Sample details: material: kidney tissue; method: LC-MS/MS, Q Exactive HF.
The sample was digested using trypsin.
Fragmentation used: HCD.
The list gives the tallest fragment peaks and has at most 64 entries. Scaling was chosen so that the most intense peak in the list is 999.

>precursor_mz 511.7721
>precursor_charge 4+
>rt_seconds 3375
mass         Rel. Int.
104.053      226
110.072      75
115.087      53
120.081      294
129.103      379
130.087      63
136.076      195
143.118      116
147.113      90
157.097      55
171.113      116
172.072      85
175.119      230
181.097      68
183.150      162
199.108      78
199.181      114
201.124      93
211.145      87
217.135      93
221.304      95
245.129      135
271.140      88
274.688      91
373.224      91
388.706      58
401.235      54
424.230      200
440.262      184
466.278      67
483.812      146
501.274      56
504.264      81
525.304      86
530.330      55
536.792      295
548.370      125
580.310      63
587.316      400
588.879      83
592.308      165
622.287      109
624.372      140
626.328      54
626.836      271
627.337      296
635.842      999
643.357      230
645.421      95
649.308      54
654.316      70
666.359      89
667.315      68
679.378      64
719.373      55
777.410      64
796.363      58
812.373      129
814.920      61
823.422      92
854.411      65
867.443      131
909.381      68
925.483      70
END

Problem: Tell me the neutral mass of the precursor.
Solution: Taking the proton mass 1.00728 off the m/z and then multiplying by 4 gives 2043.059 Da.

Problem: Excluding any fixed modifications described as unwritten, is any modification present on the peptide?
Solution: No, none.

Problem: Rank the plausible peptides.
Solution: NGVKPFMPTAAERDEILR, 0.99

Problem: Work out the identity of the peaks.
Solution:
mz,ion
175.119,y1
530.330,y4
401.235,y6^2+
501.274,y8^2+
536.792,y9^2+
587.316,y10^2+
635.842,y11^2+
424.230,y11^3+
823.422,y14^2+
172.072,b2
271.140,b3
643.357,b6
626.836,y11-H2O^2+
626.328,b6-NH3
129.103,int(GV-CO)
157.097,int(GV)
171.113,int(PT-CO)
181.097,int(PT-H2O)
199.108,int(PT)
217.135,int(PF-CO)
245.129,int(PF)
373.224,int(KPF)
504.264,int(KPFM)
104.053,immonium M
120.081,immonium F
627.337,y11-H2O^2+ isotope

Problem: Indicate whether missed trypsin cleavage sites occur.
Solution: 1, after R13.

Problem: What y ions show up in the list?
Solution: y1, y4, y6, y8, y9, y10, y11 and y14.

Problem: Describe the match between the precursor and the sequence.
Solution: The m/z should be 511.7716 in theory, so the error is +1.1 ppm.

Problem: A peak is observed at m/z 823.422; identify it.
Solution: m/z 823.422: y14^2+, the last 14 residues (PFMPTAAERDEILR), charge 2+.